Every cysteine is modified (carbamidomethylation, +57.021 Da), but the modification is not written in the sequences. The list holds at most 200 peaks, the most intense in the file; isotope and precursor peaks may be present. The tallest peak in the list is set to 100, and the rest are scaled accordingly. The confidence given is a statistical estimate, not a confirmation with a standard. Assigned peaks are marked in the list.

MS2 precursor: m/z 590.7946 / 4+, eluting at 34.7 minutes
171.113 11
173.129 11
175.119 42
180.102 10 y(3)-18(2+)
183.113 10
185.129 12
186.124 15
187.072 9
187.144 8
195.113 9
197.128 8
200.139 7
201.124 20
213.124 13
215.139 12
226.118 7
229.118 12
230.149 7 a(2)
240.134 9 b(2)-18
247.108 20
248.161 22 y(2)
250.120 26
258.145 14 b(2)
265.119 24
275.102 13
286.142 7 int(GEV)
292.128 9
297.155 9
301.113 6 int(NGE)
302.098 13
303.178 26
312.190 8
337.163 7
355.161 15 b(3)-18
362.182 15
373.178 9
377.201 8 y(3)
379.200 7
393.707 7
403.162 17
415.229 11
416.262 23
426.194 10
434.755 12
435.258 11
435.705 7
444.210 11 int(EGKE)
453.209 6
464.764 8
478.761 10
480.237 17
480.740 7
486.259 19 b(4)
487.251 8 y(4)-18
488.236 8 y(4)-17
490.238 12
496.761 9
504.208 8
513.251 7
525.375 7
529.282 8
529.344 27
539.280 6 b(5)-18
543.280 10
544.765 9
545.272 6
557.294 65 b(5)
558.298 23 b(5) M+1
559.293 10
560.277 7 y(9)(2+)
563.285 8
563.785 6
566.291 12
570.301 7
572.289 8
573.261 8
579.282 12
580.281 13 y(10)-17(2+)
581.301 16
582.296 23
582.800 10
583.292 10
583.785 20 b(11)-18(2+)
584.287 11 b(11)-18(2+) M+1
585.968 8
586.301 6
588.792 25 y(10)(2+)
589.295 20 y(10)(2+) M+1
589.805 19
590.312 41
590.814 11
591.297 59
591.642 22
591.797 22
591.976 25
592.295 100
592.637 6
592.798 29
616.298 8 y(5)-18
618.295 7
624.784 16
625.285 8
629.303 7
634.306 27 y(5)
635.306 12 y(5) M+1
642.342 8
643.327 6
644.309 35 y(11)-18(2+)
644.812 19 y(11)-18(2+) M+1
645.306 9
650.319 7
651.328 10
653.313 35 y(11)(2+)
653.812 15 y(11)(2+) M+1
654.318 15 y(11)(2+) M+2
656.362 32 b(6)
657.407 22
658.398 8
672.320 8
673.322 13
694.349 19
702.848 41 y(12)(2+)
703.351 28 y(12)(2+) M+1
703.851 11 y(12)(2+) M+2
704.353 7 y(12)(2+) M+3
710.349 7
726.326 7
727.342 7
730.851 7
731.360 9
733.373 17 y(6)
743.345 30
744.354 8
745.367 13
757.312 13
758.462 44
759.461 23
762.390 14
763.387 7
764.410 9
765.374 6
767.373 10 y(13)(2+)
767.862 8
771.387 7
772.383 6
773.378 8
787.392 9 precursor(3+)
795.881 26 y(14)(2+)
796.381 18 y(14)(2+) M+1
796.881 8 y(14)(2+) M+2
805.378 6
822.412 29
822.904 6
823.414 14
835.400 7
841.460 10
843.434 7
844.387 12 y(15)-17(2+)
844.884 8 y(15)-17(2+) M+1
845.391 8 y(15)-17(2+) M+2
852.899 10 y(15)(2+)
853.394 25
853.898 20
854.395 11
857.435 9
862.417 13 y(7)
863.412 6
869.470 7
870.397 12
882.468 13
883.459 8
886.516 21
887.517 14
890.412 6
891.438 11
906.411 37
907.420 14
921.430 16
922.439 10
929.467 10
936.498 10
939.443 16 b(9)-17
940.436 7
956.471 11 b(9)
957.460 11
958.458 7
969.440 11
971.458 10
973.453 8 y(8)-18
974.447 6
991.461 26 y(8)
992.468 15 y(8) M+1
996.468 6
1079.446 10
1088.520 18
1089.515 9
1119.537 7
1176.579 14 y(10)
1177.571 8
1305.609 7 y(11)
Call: KEDIAVNGEVEGKEEVEQETK (99%)
PTMs: none
Theoretical neutral mass: 2359.1391 Da
Error: +4.3 ppm
Intensity explained: 31%
Cleavages seen: 16 of 20
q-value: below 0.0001
Protein match: Neurofilament medium polypeptide (NEFM, P07197)
Protein positions: 797-817
Protein's organism: Homo sapiens
Observed mass: 2359.149 Da
Residues whose order the peaks leave open: K1-E2, D3-I4, E17-Q18, T20-K21

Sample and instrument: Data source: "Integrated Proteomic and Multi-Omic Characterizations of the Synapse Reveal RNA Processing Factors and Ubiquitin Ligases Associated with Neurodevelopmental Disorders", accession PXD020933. Species in the dataset: Homo sapiens and Mus musculus. Recorded for this sample: strain: hiPSC-derived induced neurons; material: induced neurons; time: 3 weeks; extract: postsynaptic density fraction. The digest was prepared with trypsin. Mass spectrometer: Q Exactive. Fragmentation method: HCD.